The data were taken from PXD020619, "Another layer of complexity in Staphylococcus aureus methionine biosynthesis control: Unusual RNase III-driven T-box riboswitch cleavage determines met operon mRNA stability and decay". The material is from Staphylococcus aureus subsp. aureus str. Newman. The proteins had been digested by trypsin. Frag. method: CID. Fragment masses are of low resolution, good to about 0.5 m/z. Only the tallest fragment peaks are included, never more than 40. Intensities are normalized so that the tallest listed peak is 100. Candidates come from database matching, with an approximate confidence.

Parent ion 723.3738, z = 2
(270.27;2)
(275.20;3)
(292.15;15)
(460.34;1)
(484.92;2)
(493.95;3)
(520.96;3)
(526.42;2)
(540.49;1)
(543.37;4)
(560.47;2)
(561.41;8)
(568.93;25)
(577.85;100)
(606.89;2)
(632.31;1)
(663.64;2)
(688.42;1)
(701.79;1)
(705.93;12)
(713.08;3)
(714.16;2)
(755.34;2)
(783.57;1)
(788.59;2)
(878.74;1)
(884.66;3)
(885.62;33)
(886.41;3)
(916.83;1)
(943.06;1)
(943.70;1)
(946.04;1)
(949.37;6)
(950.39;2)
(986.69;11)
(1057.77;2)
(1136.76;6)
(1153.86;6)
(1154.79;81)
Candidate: YQPATPTFLNAGR(+10) (very high)
Calculated mass: 1444.7338 Da; Error: -0.5 ppm; Explained intensity: 81%; Protein: Ribonucleoside-diphosphate reductase (nrdE, A0A0H3KF30); Organism: Staphylococcus aureus; Precursor neutral mass: 1444.733 Da; Order not shown by the fragments: Y1-Q2, P3-A4, P6-F8, L9-R13
Marked peaks:
(270.27;2) [unknown]
(275.20;3) [b2-NH3]
(292.15;15) [b2]
(460.34;1) [b4]
(484.92;2) [unknown]
(493.95;3) [y9++]
(520.96;3) [unknown]
(526.42;2) [unknown]
(540.49;1) [y5]
(543.37;4) [b5-H2O]
(560.47;2) [unknown]
(561.41;8) [b5]
(568.93;25) [y11-H2O++]
(577.85;100) [y11++]
(606.89;2) [unknown]
(632.31;1) [unknown]
(663.64;2) [unknown]
(688.42;1) [unknown]
(701.79;1) [unknown]
(705.93;12) [unknown]
(713.08;3) [unknown]
(714.16;2) [unknown]
(755.34;2) [unknown]
(783.57;1) [unknown]
(788.59;2) [unknown]
(878.74;1) [unknown]
(884.66;3) [unknown]
(885.62;33) [y8]
(886.41;3) [unknown]
(916.83;1) [unknown]
(943.06;1) [unknown]
(943.70;1) [unknown]
(946.04;1) [unknown]
(949.37;6) [unknown]
(950.39;2) [unknown]
(986.69;11) [y9]
(1057.77;2) [unknown]
(1136.76;6) [y11-H2O]
(1153.86;6) [unknown]
(1154.79;81) [y11]